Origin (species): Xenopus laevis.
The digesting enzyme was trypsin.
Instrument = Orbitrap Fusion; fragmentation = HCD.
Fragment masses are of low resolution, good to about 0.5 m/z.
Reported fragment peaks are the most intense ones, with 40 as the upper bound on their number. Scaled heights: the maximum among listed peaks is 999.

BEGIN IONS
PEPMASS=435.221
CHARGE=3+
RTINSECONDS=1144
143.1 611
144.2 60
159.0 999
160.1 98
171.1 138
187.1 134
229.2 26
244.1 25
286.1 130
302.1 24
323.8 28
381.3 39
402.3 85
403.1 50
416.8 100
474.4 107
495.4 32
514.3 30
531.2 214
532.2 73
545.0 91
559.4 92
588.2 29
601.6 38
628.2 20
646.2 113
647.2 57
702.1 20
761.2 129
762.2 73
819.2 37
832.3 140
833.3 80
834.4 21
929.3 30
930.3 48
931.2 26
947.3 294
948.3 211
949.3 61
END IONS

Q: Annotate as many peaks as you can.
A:
mz,ion
402.3,y3
531.2,y4
646.2,y5
323.8,y5++
761.2,y6
381.3,y6++
832.3,y7
416.8,y7++
947.3,y8
474.4,y8++
559.4,y10++
187.1,b2
244.1,b3
514.3,y4-NH3
628.2,y5-H2O
929.3,y8-H2O
930.3,y8-NH3
159.0,a2
532.2,y4 isotope
647.2,y5 isotope
762.2,y6 isotope
833.3,y7 isotope
931.2,y8-NH3 isotope
948.3,y8 isotope

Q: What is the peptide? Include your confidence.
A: SVGIDADDERVK
Match probability: 99%
Could also be: nothing close

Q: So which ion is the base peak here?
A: That's a2 at m/z 159.0, in other words the first 2 residues (SV), charge 1+, minus CO.

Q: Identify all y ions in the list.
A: y3, y4, y5, y6, y7, y8 and y10.

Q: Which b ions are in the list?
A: b2 and b3.

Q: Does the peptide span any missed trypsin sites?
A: Missed cleavages: 1; C-terminal to R10.